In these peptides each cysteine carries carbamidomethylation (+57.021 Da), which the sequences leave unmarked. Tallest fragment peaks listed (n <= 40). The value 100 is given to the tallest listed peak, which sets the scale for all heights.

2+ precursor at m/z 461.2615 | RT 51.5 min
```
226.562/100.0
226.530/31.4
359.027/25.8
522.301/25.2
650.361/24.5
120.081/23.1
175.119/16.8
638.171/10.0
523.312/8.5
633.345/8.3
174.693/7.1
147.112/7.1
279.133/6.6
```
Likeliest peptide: ASLQLFSR (prob. 0.90)
Modifications: none | Molecular formula: C41H68N12O12 | Error: +0.5 ppm | Explained intensity: 33% | Observed mass: 920.508 Da | Residues the ladder does not order: A1-L3, L5-S7
Fragment matches: 522.301 y4 | 650.361 y5 | 120.081 imm F | 175.119 y1 | 633.345 y5-NH3

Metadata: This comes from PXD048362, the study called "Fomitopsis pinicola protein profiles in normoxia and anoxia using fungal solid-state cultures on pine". The material is from Fomitopsis pinicola. Proteins were digested with trypsin. The spectra were recorded on Orbitrap Exploris 480.